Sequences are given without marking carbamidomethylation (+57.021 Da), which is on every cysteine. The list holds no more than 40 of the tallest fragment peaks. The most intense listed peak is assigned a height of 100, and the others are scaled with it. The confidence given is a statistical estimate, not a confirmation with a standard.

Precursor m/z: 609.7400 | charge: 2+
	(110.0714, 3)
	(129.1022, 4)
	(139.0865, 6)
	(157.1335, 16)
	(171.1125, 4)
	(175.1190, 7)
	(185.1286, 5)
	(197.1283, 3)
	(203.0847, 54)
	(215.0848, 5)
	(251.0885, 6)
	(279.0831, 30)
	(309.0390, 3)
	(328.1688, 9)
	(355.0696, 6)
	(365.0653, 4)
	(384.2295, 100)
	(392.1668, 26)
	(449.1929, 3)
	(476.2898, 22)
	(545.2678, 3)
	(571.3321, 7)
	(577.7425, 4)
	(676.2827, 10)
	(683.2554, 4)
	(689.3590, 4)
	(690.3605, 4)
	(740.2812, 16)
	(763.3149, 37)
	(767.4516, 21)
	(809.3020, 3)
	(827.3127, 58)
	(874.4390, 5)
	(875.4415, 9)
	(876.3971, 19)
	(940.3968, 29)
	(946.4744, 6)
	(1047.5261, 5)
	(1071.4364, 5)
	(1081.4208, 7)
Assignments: {"175.12": "y1", "215.08": "b2-CH4SO", "251.09": "a2", "279.08": "b2", "328.17": "b3-CH4SO", "392.17": "b3", "449.19": "y3", "577.74": "precursor-CH4SO++", "676.28": "y6-CH4SO", "683.26": "y5", "740.28": "y6", "763.31": "y7-CH4SO", "809.30": "y7-H2O", "827.31": "y7", "876.40": "y8-CH4SO", "940.40": "y8", "1071.44": "y9"}
Proposed sequence: M(ox)MISGSM(ox)CNR
Posterior probability: 0.98
Mass error: -0.6 ppm; Explained intensity: 47%; Bonds covered: 7 of 9; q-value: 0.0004

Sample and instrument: Proteins were proteolysed with trypsin. Measured on Orbitrap Exploris 480 (HCD).